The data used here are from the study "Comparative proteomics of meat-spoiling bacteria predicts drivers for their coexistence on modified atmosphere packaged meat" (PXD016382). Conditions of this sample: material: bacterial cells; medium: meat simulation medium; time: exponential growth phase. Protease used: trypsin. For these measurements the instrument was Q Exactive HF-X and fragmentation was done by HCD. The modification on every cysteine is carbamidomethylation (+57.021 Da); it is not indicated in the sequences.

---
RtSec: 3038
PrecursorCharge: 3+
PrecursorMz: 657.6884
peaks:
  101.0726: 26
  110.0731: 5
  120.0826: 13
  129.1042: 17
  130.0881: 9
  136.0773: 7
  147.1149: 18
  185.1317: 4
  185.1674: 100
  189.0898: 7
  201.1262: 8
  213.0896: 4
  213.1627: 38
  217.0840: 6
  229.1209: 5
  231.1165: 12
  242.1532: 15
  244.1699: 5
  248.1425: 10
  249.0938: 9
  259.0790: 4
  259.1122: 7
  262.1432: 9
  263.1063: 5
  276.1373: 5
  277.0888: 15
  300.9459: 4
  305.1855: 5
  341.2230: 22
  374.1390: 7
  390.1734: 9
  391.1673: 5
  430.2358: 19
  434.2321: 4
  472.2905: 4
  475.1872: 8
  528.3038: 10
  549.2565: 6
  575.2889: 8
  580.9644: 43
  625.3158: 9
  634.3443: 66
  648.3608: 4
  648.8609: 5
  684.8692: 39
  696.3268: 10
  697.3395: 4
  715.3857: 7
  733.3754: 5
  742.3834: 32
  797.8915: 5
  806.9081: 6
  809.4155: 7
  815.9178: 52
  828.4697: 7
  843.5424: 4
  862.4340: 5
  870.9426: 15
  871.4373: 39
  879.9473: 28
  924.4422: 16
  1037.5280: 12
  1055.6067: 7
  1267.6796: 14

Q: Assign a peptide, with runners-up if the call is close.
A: VIQFDTPDNILREPADK
Estimated probability: 0.99

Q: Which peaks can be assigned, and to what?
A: 147.1149 -> y1 | 262.1432 -> y2 | 430.2358 -> y4 | 715.3857 -> y6 | 828.4697 -> y7 | 1055.6067 -> y9 | 528.3038 -> y9(2+) | 1267.6796 -> y11 | 634.3443 -> y11(2+) | 684.8692 -> y12(2+) | 742.3834 -> y13(2+) | 815.9178 -> y14(2+) | 879.9473 -> y15(2+) | 213.1627 -> b2 | 341.2230 -> b3 | 129.1042 -> y1-H2O | 130.0881 -> y1-NH3 | 733.3754 -> y13-H2O(2+) | 806.9081 -> y14-H2O(2+) | 870.9426 -> y15-H2O(2+) | 871.4373 -> y15-NH3(2+) | 185.1674 -> a2 | 189.0898 -> internal-DT-CO | 213.0896 -> internal-PD | 217.0840 -> internal-DT | 242.1532 -> internal-IQ | 248.1425 -> internal-QF-CO | 263.1063 -> internal-FD | 276.1373 -> internal-QF | 391.1673 -> internal-QFD | 101.0726 -> immonium Q | 120.0826 -> immonium F

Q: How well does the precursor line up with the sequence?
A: m/z (calc) = 657.6776; error = +16.5 ppm.

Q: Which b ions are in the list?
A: b2 and b3.

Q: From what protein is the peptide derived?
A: Quaternary amine transport ATP-binding protein (RAK27_17090, A0AAW9JUZ1, Carnobacterium maltaromaticum), residues 214 to 230.